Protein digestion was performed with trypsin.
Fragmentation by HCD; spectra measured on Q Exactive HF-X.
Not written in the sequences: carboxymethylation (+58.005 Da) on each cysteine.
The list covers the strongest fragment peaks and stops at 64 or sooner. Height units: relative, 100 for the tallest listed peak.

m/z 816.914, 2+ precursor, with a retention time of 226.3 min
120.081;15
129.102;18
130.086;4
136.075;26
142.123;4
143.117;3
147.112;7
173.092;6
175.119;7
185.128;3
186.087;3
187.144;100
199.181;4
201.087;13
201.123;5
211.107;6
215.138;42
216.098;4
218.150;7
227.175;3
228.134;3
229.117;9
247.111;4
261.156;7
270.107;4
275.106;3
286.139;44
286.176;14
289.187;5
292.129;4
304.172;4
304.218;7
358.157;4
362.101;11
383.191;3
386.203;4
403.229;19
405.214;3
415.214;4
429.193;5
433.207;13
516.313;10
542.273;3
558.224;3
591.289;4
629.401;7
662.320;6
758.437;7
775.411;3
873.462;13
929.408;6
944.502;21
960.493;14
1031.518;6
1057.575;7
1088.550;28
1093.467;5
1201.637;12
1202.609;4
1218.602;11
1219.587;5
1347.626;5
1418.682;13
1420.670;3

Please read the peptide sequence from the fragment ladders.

For the precursor at m/z 816.914 in charge state 2+, the neutral mass is 1631.813 Da.

We read the y series from the C-terminus, starting from water plus a proton (19.018):
y1 147.112: +128.094 = K
y2 218.150: +71.038 = A
y3 289.187: +71.037 = A
y4 403.229: +114.042 = N
y5 516.313: +113.084 = L/I
y6 629.401: +113.088 = L/I
y7 758.437: +129.036 = E
y8 873.462: +115.025 = D
y9 944.502: +71.040 = A
y11 1218.602: +274.100 = maybe C(+58.01) + L/I, or H + H; order not shown
y13 1418.682: +200.080 = maybe A + E; order not shown
Taking the last y ion from MH+ leaves 214.14 = maybe L/I + T; order not shown

Stepping through the b ions from the N-terminus, beginning from a proton (1.007):
b2 215.138: +214.131 = maybe L/I + T; order not shown
b3 286.176: +71.038 = A
b4 415.214: +129.038 = E

Putting the steps together: {214.131}AE{274.100}ADELLNAAK. This is not a full sequence. I and L are not distinguished.

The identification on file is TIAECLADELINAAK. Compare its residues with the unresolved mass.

The gap of 214.131 is TI, calculated 214.132.
The gap of 274.100 is C[Carboxymethyl]L, calculated 274.099.
Peptide mass: 1631.808 Da (calculated).

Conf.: 99%
Interpreted peaks:
147.112,y1
218.150,y2
289.187,y3
403.229,y4
516.313,y5
629.401,y6
758.437,y7
873.462,y8
944.502,y9
1218.602,y11
1418.682,y13
215.138,b2
286.176,b3
415.214,b4
129.102,y1-18
130.086,y1-17
201.123,y2-17
386.203,y4-17
558.224,b5-18
187.144,a2
173.092,int. AE-28
185.128,int. IA
186.087,int. NA
199.181,int. LI-28
201.087,int. AE
227.175,int. LI
228.134,int. IN
247.111,int. CL-28
275.106,int. CL
358.157,int. DEL
362.101,int. AEC